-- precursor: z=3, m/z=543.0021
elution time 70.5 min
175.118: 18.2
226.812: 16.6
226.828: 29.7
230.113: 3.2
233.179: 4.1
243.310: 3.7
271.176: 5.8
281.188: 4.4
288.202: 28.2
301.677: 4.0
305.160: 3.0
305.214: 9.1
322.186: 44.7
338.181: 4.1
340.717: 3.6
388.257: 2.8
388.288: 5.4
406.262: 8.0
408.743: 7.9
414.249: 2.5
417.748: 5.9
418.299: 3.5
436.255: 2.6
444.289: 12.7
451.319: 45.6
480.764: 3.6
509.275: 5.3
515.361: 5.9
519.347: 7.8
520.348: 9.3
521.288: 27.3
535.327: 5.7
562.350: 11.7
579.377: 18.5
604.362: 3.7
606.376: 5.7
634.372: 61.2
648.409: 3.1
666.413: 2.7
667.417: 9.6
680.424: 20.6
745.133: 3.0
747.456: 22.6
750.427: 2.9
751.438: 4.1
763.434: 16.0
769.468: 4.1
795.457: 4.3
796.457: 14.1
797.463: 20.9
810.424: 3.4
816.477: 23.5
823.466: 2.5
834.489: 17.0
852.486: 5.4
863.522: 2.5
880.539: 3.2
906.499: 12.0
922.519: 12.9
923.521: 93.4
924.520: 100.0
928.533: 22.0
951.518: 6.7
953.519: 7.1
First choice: (+304.21)-SELISLTQK(+304.21) [99%]
Elemental formula: C60[13C]14H129N13[15N]4O22; Precursor error: -0.3 ppm; Intensity explained: 31%; Bonds covered: 7 of 8; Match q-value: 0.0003; Neutral mass: 1625.984 Da; Order not shown by the fragments: S1-E2
Labelled peaks: 451.32 is y1, 579.38 is y2, 680.42 is y3, 340.72 is y3^2, 880.54 is y5, 521.29 is b2, 634.37 is b3, 747.46 is b4, 834.49 is b5, 562.35 is y2-NH3, 388.26 is y4-H2O^2, 863.52 is y5-NH3, 816.48 is b5-H2O, 606.38 is a3, 305.21 is intact tag

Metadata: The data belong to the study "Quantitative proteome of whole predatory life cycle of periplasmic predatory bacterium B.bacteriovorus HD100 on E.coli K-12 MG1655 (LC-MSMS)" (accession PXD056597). Sampled organism(s): Bdellovibrio bacteriovorus HD100. Proteolysis was carried out with trypsin. Acquired on Orbitrap Fusion Lumos.